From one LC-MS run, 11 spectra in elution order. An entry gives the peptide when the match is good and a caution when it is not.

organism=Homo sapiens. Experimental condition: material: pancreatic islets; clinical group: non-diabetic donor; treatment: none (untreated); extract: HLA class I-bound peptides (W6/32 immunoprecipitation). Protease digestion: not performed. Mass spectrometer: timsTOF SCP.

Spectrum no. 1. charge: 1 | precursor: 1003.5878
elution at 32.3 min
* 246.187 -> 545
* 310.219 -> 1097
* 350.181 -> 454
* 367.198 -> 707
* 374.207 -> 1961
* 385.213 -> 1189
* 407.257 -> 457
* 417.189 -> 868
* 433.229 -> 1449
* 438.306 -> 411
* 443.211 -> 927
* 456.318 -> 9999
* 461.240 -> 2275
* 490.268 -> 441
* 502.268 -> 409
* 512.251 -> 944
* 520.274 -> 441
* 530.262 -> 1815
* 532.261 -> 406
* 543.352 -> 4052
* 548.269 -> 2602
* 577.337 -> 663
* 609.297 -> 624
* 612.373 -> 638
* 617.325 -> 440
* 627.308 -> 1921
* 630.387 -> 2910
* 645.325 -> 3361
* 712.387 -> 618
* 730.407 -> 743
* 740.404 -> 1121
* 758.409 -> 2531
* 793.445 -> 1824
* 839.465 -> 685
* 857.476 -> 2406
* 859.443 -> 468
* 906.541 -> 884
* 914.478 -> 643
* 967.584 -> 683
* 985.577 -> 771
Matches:
- PLYSSPIVK, probability 99%
Molecular formula: C48H78N10O13
Neutral mass: 1002.581 Da
Order not shown by the fragments: none
Annotation:
* 456.318 = y4
* 543.352 = y5
* 630.387 = y6
* 793.445 = y7
* 906.541 = y8
* 374.207 = b3
* 461.240 = b4
* 548.269 = b5
* 645.325 = b6
* 758.409 = b7
* 857.476 = b8
* 438.306 = y4-H2O
* 612.373 = y6-H2O
* 530.262 = b5-H2O
* 627.308 = b6-H2O
* 740.404 = b7-H2O
* 839.465 = b8-H2O
* 520.274 = a5
* 617.325 = a6
* 730.407 = a7
* 985.577 = precursor-H2O
* 385.213 = int. SSPI

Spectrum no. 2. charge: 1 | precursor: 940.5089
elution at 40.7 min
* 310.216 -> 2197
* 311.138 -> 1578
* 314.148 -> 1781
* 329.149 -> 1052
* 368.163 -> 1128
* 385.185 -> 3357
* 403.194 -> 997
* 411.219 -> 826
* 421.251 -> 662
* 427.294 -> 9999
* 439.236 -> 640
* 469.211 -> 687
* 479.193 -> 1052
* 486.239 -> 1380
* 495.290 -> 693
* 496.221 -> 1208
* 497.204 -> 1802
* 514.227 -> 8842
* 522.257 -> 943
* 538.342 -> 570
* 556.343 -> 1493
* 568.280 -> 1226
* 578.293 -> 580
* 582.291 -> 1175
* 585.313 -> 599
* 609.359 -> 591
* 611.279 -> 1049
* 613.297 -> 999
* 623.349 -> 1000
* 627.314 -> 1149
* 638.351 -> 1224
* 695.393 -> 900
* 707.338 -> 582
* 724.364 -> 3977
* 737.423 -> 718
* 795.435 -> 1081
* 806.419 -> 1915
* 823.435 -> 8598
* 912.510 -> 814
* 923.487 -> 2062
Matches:
- GQQAEPLVV, probability 99%
Molecular formula: C41H69N11O14
Neutral mass: 939.502 Da
Order not shown by the fragments: G1-Q3
Annotation:
* 427.294 = y4
* 556.343 = y5
* 314.148 = b3
* 385.185 = b4
* 514.227 = b5
* 611.279 = b6
* 724.364 = b7
* 823.435 = b8
* 609.359 = y6-H2O
* 737.423 = y7-H2O
* 368.163 = b4-NH3
* 496.221 = b5-H2O
* 497.204 = b5-NH3
* 707.338 = b7-NH3
* 806.419 = b8-NH3
* 486.239 = a5
* 795.435 = a8
* 923.487 = precursor-NH3
* 310.216 = int. PLV
* 311.138 = int. QAE-H2O
* 329.149 = int. QAE
* 411.219 = int. AEPL

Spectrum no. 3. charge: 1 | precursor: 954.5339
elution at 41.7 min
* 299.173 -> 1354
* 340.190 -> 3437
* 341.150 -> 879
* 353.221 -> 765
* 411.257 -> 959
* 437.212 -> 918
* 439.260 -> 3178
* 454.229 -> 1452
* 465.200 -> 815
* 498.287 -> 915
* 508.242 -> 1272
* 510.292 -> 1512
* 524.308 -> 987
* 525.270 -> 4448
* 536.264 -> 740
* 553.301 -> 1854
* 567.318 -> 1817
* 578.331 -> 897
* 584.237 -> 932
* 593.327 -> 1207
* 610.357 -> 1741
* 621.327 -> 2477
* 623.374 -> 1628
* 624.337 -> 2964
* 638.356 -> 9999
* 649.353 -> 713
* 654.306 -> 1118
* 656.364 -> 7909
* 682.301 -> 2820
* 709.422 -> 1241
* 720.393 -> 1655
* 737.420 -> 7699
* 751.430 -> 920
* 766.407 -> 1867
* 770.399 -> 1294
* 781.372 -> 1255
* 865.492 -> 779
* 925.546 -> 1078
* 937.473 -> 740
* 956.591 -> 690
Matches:
- ALNPELVQA, probability 99%
Molecular formula: C42H71N11O14
Neutral mass: 953.527 Da
Order not shown by the fragments: A1-L2, P4-E5
Annotation:
* 656.364 = y6
* 770.399 = y7
* 299.173 = b3
* 525.270 = b5
* 638.356 = b6
* 737.420 = b7
* 865.492 = b8
* 508.242 = b5-NH3
* 621.327 = b6-NH3
* 720.393 = b7-NH3
* 610.357 = a6
* 709.422 = a7
* 340.190 = int. PEL
* 341.150 = int. NPE
* 439.260 = int. PELV
* 454.229 = int. LNPE
* 567.318 = int. PELVQ

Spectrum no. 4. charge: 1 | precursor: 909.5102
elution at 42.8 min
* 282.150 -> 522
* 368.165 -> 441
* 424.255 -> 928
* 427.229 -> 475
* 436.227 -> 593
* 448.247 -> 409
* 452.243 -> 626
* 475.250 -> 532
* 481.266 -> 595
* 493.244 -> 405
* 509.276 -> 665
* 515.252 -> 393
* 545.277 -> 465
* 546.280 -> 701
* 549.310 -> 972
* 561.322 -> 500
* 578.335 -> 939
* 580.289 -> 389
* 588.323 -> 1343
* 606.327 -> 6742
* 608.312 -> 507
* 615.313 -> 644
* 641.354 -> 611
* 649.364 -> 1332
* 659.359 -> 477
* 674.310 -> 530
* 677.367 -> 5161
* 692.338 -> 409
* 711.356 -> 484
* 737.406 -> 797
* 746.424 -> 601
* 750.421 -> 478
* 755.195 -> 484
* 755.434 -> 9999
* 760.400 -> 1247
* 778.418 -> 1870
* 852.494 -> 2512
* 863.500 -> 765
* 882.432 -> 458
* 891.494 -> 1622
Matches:
- GPPPSGIATL, probability 99%
Molecular formula: C41H68N10O13
Neutral mass: 908.503 Da
Order not shown by the fragments: none
Annotation:
* 561.322 = y6
* 755.434 = y8
* 852.494 = y9
* 436.227 = b5
* 493.244 = b6
* 606.327 = b7
* 677.367 = b8
* 778.418 = b9
* 588.323 = b7-H2O
* 659.359 = b8-H2O
* 760.400 = b9-H2O
* 578.335 = a7
* 649.364 = a8
* 750.421 = a9
* 891.494 = precursor-H2O
* 282.150 = int. PPS
* 549.310 = int. PPPSGI

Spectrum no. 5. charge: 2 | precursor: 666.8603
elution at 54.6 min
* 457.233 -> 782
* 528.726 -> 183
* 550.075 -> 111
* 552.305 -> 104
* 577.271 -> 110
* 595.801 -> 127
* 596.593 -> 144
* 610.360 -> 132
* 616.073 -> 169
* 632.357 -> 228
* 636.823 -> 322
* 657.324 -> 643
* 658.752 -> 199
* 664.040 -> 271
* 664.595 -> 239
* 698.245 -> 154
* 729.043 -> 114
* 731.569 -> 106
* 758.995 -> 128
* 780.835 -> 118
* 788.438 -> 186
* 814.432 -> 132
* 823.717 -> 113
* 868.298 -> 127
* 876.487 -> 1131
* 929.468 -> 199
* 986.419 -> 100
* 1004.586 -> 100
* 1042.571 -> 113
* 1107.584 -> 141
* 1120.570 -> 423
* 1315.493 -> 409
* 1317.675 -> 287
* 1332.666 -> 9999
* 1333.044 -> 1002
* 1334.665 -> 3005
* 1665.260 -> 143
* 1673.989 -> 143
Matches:
- LVDEPFLDLGKS, probability 90%
Molecular formula: C61H97N13O20
Neutral mass: 1331.706 Da
Order not shown by the fragments: L1-V2, D3-E4, P5-F6, G10-S12
Annotation:
* 632.357 = y6
* 876.487 = y8
* 1120.570 = y10
* 457.233 = b4
* 814.432 = b7
* 929.468 = b8
* 1042.571 = b9

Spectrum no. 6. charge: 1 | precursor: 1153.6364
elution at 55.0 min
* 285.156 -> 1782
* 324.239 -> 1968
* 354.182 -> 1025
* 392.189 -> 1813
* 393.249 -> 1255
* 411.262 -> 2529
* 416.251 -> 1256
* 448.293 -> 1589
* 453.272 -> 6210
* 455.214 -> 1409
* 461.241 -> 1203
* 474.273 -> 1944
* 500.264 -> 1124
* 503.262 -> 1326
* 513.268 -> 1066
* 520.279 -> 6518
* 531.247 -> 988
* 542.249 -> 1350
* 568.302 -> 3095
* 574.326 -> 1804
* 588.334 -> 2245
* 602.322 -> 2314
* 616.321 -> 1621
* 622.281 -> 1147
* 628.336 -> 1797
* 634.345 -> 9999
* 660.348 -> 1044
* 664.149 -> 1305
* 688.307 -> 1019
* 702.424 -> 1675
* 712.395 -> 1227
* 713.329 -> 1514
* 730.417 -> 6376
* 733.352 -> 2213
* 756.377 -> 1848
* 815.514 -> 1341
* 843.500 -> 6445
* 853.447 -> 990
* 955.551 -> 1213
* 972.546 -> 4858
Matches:
- KLYDPLLEY, probability 99%
Molecular formula: C56H84N10O16
Neutral mass: 1152.629 Da
Order not shown by the fragments: K1-D4, P5-L6
Annotation:
* 634.345 = y5
* 520.279 = b4
* 730.417 = b6
* 843.500 = b7
* 972.546 = b8
* 702.424 = a6
* 815.514 = a7
* 392.189 = int. LYD
* 453.272 = int. PLLE

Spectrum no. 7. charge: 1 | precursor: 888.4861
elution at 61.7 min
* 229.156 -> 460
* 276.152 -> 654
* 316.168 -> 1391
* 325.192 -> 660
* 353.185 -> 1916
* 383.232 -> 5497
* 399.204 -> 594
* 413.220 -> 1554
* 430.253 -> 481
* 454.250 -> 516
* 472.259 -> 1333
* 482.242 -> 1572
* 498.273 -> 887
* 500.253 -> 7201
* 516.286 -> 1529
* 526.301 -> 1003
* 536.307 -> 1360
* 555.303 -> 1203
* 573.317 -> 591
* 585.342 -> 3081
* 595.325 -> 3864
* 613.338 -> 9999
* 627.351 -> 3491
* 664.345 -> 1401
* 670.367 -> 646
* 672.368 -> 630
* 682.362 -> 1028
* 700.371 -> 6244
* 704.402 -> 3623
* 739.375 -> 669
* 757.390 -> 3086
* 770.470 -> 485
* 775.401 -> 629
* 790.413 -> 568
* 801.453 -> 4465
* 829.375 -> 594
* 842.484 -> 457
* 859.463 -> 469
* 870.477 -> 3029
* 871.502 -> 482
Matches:
- SPPAFLSGL, probability 95%
Molecular formula: C42H65N9O12
Neutral mass: 887.479 Da
Order not shown by the fragments: P3-A4
Annotation:
* 276.152 = y3
* 536.307 = y5
* 704.402 = y7
* 801.453 = y8
* 353.185 = b4
* 500.253 = b5
* 613.338 = b6
* 700.371 = b7
* 757.390 = b8
* 482.242 = b5-H2O
* 595.325 = b6-H2O
* 682.362 = b7-H2O
* 739.375 = b8-H2O
* 325.192 = a4
* 472.259 = a5
* 585.342 = a6
* 672.368 = a7
* 870.477 = precursor-H2O
* 316.168 = int. PAF
* 413.220 = int. PPAF
* 516.286 = int. PAFLS
* 526.301 = int. PPAFL

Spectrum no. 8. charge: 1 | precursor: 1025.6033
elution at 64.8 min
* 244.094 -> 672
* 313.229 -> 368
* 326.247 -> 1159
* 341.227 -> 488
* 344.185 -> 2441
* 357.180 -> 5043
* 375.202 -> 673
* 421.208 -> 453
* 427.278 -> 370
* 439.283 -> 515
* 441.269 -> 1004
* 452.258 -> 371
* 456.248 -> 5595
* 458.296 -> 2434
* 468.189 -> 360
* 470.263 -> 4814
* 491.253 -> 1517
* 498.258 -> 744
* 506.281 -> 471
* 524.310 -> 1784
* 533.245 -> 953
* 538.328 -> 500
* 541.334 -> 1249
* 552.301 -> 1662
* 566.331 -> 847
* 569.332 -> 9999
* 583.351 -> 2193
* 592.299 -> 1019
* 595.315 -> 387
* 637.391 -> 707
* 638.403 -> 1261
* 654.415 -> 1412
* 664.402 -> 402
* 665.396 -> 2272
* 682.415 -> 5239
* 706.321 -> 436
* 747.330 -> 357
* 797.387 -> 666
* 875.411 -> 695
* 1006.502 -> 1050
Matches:
- VIIDQLPDL, probability 60%
- LIDQVLIPD, probability 35%
Neutral mass: 1024.596 Da
Annotation for the leading candidate:
* 344.185 = y3
* 326.247 = b3
* 441.269 = b4
* 569.332 = b5
* 682.415 = b6
* 552.301 = b5-NH3
* 664.402 = b6-H2O
* 665.396 = b6-NH3
* 541.334 = a5
* 654.415 = a6
* 357.180 = int. IDQ
* 470.263 = int. IIDQ

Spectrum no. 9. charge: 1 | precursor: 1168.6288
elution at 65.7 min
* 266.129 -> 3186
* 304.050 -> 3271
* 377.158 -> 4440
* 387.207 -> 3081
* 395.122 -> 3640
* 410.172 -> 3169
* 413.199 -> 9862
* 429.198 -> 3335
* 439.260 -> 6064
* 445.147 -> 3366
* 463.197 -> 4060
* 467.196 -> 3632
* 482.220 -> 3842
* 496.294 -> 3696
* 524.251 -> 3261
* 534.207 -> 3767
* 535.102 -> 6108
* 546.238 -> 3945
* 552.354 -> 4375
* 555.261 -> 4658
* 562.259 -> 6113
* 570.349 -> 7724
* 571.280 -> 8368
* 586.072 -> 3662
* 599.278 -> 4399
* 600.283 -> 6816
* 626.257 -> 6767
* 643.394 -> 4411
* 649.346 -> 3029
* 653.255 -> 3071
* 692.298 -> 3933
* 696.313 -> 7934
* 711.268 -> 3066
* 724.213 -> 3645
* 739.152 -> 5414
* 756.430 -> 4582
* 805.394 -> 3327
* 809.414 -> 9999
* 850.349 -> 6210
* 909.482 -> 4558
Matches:
- HQFWPLVEI, probability 99%
Molecular formula: C58H81N13O13
Neutral mass: 1167.622 Da
Order not shown by the fragments: H1-Q2, V7-I9
Annotation:
* 570.349 = y5
* 756.430 = y6
* 266.129 = b2
* 413.199 = b3
* 599.278 = b4
* 696.313 = b5
* 809.414 = b6
* 552.354 = y5-H2O
* 571.280 = a4
* 439.260 = int. PLVE
* 496.294 = int. WPLV

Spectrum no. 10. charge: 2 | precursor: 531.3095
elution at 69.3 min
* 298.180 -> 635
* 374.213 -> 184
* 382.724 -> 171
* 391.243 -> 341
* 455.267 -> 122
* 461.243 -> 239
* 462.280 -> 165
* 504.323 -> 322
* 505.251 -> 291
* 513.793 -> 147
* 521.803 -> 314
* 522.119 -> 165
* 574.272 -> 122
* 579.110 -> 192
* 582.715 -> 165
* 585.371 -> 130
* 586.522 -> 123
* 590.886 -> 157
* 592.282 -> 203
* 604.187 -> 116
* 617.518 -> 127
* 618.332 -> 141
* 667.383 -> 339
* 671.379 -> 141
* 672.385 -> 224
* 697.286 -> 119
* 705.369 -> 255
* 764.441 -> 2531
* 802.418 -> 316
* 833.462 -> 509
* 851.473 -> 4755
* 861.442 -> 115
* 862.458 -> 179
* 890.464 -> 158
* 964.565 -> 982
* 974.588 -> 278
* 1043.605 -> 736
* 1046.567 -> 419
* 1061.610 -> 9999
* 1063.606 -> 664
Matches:
- PLSPYLMLK, probability 99%
Molecular formula: C51H84N10O12S
Neutral mass: 1060.604 Da
Order not shown by the fragments: L8-K9
Annotation:
* 391.243 = y3
* 504.323 = y4
* 667.383 = y5
* 764.441 = y6
* 382.724 = y6++
* 851.473 = y7
* 964.565 = y8
* 298.180 = b3
* 671.379 = b6
* 802.418 = b7
* 374.213 = y3-NH3
* 833.462 = y7-H2O
* 1061.610 = precursor
* 461.243 = int. LSPY
* 505.251 = int. PYLM
* 618.332 = int. PYLML

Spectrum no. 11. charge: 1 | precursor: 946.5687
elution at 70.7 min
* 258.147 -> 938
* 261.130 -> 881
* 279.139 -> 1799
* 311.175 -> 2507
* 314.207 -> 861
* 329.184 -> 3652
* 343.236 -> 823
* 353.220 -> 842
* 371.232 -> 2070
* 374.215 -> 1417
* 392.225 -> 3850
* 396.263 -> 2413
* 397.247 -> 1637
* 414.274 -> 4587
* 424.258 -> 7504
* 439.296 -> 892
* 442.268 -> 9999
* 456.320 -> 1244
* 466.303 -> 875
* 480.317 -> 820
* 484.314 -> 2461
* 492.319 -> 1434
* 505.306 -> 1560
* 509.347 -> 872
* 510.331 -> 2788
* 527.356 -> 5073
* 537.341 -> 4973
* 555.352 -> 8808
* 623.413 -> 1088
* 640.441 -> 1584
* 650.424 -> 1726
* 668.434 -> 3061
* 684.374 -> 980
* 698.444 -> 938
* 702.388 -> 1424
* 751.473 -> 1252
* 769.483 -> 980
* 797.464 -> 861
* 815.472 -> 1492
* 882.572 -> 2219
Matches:
- ALGSLILM[Oxidation]I, probability 75%
- something else, probability 25%
Neutral mass: 945.561 Da
Annotation:
* 279.139 = y2
* 392.225 = y3
* 505.306 = y4
* 329.184 = b4
* 442.268 = b5
* 555.352 = b6
* 668.434 = b7
* 815.472 = b8
* 261.130 = y2-H2O
* 374.215 = y3-H2O
* 698.444 = y7-CH4SO
* 311.175 = b4-H2O
* 424.258 = b5-H2O
* 537.341 = b6-H2O
* 650.424 = b7-H2O
* 751.473 = b8-CH4SO
* 797.464 = b8-H2O
* 414.274 = a5
* 527.356 = a6
* 640.441 = a7
* 882.572 = precursor-CH4SO
* 258.147 = int. LGS
* 314.207 = int. SLI
* 371.232 = int. LGSL